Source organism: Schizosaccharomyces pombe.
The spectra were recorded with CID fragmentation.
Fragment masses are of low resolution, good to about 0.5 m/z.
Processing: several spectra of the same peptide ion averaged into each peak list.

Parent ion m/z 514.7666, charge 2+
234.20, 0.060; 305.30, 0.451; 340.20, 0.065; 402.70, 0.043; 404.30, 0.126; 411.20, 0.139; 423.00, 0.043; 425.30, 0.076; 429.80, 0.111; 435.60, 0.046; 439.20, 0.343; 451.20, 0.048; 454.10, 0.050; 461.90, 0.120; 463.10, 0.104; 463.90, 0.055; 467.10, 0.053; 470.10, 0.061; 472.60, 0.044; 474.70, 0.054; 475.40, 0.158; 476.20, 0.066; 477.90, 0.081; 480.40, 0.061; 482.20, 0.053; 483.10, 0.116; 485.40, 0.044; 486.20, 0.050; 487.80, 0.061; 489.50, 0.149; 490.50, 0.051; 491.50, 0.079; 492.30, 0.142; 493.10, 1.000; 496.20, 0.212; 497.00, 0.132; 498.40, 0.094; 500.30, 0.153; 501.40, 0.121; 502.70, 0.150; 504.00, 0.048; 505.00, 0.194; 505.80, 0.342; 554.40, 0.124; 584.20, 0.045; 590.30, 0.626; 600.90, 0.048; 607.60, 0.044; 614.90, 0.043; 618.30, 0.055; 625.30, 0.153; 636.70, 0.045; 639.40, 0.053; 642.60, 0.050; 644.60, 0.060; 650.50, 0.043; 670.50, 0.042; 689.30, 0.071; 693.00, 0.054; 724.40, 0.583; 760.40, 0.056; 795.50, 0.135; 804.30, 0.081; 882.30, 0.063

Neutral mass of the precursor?
Multiplying (m/z − 1.00728) by 2 gives a neutral mass of 1027.519 Da.

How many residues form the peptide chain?
Residues: 10.

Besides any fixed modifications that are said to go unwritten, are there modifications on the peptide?
Yes, report cyclisation to pyroglutamate on E1.

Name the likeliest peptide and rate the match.
1. E(pyro)LDVDAVASK	99%

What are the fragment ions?
234.20 y2; 305.30 y3; 340.20 b3; 404.30 y4; 411.20 a4; 439.20 b4; 475.40 y5; 476.20 y5 M+1; 505.80 precursor-H2O^2; 554.40 b5; 590.30 y6; 625.30 b6; 689.30 y7; 724.40 b7; 795.50 b8; 804.30 y8